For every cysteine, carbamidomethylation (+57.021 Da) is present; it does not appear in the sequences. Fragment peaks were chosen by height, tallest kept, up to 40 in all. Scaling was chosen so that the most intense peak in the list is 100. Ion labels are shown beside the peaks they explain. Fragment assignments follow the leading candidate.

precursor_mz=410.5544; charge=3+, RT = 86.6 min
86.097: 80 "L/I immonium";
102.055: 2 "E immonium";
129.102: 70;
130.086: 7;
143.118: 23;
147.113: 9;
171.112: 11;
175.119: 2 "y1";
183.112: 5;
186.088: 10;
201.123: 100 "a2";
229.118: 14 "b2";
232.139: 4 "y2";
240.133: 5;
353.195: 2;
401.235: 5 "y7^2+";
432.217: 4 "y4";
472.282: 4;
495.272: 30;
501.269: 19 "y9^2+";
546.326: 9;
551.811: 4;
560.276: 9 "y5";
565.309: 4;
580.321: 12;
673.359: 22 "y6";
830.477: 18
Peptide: DLAEKLQAEGR (almost certain)
Modifications: none
Calculated monoisotopic mass: 1228.6412 Da
Precursor mass error: +0.2 ppm
Explained intensity: 54%
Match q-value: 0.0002
From protein: Cysteine synthase (cysM, Q88MC0)
Taxon: Pseudomonas putida
Precursor neutral mass: 1228.641 Da
Order taken from the database: D1-L2, A3-E4, A8-E9

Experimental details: The sample was sourced from Pseudomonas putida KT2440. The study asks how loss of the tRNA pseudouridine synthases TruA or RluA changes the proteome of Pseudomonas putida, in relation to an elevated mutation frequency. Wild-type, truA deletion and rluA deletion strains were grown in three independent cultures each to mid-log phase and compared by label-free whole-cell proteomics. The sample was digested using trypsin. The peptides were measured on LTQ Orbitrap XL.